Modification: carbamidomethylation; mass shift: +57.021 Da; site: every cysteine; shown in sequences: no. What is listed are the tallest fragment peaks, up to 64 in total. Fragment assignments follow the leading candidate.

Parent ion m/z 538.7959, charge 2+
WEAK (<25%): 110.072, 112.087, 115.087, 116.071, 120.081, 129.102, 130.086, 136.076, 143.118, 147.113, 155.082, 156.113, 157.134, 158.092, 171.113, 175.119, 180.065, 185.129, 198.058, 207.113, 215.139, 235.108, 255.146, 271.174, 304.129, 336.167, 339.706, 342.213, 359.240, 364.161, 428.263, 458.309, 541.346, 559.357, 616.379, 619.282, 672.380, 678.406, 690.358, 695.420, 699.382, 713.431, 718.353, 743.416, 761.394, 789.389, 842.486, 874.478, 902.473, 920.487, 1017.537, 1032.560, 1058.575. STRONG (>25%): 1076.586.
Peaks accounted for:
- imm R-17, 112.087
- imm Y, 136.076
- y1-17, 158.092
- y1, 175.119
- a2, 207.113
- b2, 235.108
- y7, 672.380
- y8, 743.416
- y9, 842.486
- a10, 874.478
- b10, 902.473
- p, 1076.586
Hits:
1. YAVAGQLAGAR 0.90
Molecular formula: C47H77N15O14
Calculated monoisotopic mass: 1075.5774 Da
Error: -0.2 ppm
Matched intensity: 58%
Cleavages seen: 4 of 10
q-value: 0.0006
Neutral mass: 1075.577 Da
Residues whose order the peaks leave open: Y1-A2, G5-A10

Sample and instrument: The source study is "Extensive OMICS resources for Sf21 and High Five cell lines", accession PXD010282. The study's record names Spodoptera frugiperda and Trichoplusia ni. Sample details: strain: Sf21; material: cells; extract: tryptic peptides, high pH reversed-phase prefractionated; method: MaxQuant Andromeda peak list, HCD FTMS. The protein sample was treated with trypsin for digestion. Where isotope peaks gave a fragment's charge, it was converted to its singly charged m/z.